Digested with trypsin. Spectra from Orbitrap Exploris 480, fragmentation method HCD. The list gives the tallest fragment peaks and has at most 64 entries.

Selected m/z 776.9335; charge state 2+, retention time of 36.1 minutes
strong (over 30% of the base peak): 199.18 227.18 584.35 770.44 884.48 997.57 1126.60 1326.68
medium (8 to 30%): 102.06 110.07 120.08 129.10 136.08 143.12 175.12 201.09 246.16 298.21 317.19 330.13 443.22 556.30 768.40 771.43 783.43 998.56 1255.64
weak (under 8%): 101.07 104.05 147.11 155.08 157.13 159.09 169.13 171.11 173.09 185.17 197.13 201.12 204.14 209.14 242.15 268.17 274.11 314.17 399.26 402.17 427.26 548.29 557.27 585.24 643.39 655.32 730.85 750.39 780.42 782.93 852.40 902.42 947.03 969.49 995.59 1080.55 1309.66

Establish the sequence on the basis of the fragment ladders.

The precursor appears at m/z 776.9335 with charge 2+; its neutral mass is 1551.852 Da.

The y-ion series, read from the C-terminus, with a start of 19.018 (water plus a proton):
y1 175.12: +156.10 = R
y2 246.16: +71.04 = A
y3 317.19: +71.03 = A
y? 584.35: +267.16 = a stretch of undetermined residues
y? 770.44: +186.09 = W
y? 884.48: +114.04 = N
y? 997.57: +113.09 = L/I
y? 1126.60: +129.03 = E
y? 1255.64: +129.04 = E
y? 1326.68: +71.04 = A
Step from the final y ion to the whole peptide (MH+): 226.18 = perhaps L/I + L/I

With a proton (1.007) as the starting point, the b ladder from the N-terminus reads:
b2 227.18: +226.17 = perhaps L/I + L/I
b3 298.21: +71.03 = A
b4 427.26: +129.05 = E
b5 556.30: +129.04 = E
b7 783.43: +227.13 = a gap that may be A + R, or L/I + N, or Q + V (this step gives no order)

Combined: (226.17 Da)AEELNW(267.16 Da)AAR. These steps give only the mass of each gap. Each L may be isoleucine.

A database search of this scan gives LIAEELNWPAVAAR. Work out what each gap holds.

226.17 = LI (calculated 226.168)
267.16 = PAV (calculated 267.158)
Whole peptide: calculated 1551.841 Da, measured 1551.852.

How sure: very strong
Fragment annotation: 584.35 y(6), 884.48 y(8), 1326.68 y(12), 199.18 a(2), 770.44 y(7), 997.57 y(9), 1126.60 y(10), 227.18 b(2), 1255.64 y(11), 330.13 internal-AEE, 201.09 internal-AE, 556.30 b(5), 175.12 y(1), 298.21 b(3), 443.22 internal-IAEE, 317.19 y(3), 143.12 internal-AV-CO, 783.43 b(7), 102.06 immonium E, 246.16 y(2), 173.09 internal-AE-CO, 1309.66 y(12)-NH3, 171.11 internal-AV, 427.26 b(4), 314.17 internal-IAE, 159.09 immonium W, 242.15 internal-AVA